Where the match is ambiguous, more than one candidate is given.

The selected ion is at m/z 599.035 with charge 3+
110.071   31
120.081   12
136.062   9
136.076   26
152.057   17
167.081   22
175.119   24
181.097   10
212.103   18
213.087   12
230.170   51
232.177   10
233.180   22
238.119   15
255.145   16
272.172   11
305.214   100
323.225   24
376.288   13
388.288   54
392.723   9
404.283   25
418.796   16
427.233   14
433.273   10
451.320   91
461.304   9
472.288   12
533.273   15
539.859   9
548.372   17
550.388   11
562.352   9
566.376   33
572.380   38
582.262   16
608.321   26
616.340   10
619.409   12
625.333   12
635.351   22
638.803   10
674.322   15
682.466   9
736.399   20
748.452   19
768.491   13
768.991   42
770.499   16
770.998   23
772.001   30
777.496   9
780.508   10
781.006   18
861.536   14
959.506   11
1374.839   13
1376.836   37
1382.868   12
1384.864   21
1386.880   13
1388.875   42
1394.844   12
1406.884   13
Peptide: [+304.2071]-VK[+304.2071]IES[+79.9663]VK[+304.2071] - 99%
Mods: a TMTpro tag on the N-terminus, a TMTpro tag on K2, phosphorylation on S5 and a TMTpro tag on K7; Molecular formula: C60[13C]21H143N12[15N]6O23P; Theoretical neutral mass: 1794.0838 Da; Matched intensity: 27%; Backbone bonds with an ion: 5 of 6; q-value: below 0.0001; From protein: Microtubule-associated protein 2 (MAP2, P11137); Location: 1723-1729; Order not fixed by the main ion series: I3-E4
Peak identities:
451.320,y1 +K[+304.2071]
550.388,y2 +V
959.506,y5 +IES[+79.9663]
404.283,b1 +[+304.2071]-V
418.796,b2++ +K[+304.2071]
539.859,b4++ +IE
619.409,y3-H3PO4
748.452,y4-H3PO4
861.536,y5-H3PO4
376.288,a1
566.376,p-H3PO4+++
305.214,whole tag

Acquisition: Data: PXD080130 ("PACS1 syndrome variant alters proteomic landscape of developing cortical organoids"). Biological source: Homo sapiens. Experimental condition: material: cortical organoids. Protease: trypsin. Setup: Orbitrap Fusion Lumos, HCD.